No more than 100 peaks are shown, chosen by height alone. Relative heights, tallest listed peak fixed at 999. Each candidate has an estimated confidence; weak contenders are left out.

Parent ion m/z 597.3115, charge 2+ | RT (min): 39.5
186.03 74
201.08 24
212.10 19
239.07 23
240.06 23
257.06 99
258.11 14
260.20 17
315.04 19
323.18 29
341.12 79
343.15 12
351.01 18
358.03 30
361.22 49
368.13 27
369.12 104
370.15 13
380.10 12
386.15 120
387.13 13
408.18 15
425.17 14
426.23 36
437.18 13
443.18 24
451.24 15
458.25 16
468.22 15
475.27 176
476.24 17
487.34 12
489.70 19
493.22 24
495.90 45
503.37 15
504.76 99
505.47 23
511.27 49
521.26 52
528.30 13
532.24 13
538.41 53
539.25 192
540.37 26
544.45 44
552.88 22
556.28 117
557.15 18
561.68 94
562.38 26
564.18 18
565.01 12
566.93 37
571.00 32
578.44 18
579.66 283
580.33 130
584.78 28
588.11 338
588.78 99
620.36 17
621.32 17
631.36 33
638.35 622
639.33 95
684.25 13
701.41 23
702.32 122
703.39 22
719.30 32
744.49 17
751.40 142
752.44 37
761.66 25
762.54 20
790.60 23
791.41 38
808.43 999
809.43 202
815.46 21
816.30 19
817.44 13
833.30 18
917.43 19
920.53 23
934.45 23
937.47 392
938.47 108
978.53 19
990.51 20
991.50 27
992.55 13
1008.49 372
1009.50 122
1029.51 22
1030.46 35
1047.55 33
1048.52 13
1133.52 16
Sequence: ANAEGLYNTLK
Probability correct: 99%
Elemental formula: C52H84N14O18 | Calculated mass: 1192.6088 Da | Precursor mass error: -0.3 ppm | Intensity explained: 75% | Backbone bonds with an ion: 10 of 10 | Stretches of unproven order: none
Peak labels:
| m/z | ion |
|---|---|
| 186.03 | b2 |
| 239.07 | b3-H2O |
| 257.06 | b3 |
| 361.22 | y3 |
| 368.13 | b4-H2O |
| 369.12 | b4-NH3 |
| 370.15 | b4-NH3 iso1 |
| 386.15 | b4 |
| 387.13 | b4 iso1 |
| 426.23 | b5-NH3 |
| 443.18 | b5 |
| 475.27 | y4 |
| 476.24 | y4 iso1 |
| 504.76 | y9(2+) |
| 539.25 | b6-NH3 |
| 540.37 | b6-NH3 iso1 |
| 556.28 | b6 |
| 557.15 | b6 iso1 |
| 561.68 | y10(2+) |
| 588.11 | precursor-H2O(2+) |
| 638.35 | y5 |
| 639.33 | y5 iso1 |
| 701.41 | b7-H2O |
| 702.32 | b7-NH3 |
| 703.39 | b7-NH3 iso1 |
| 719.30 | b7 |
| 751.40 | y6 |
| 752.44 | y6 iso1 |
| 791.41 | y7-NH3 |
| 808.43 | y7 |
| 809.43 | y7 iso1 |
| 815.46 | b8-H2O |
| 920.53 | y8-NH3 |
| 934.45 | b9 |
| 937.47 | y8 |
| 938.47 | y8 iso1 |
| 991.50 | y9-NH3 |
| 992.55 | y9-NH3 iso1 |
| 1008.49 | y9 |
| 1009.50 | y9 iso1 |
| 1029.51 | b10-H2O |
| 1030.46 | b10-NH3 |
| 1047.55 | b10 |
| 1048.52 | b10 iso1 |

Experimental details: The protease here was trypsin. The instrument in this experiment was LTQ Orbitrap Velos; ions were fragmented by CID. Fragments were measured at unit resolution, so match them within 0.5 m/z.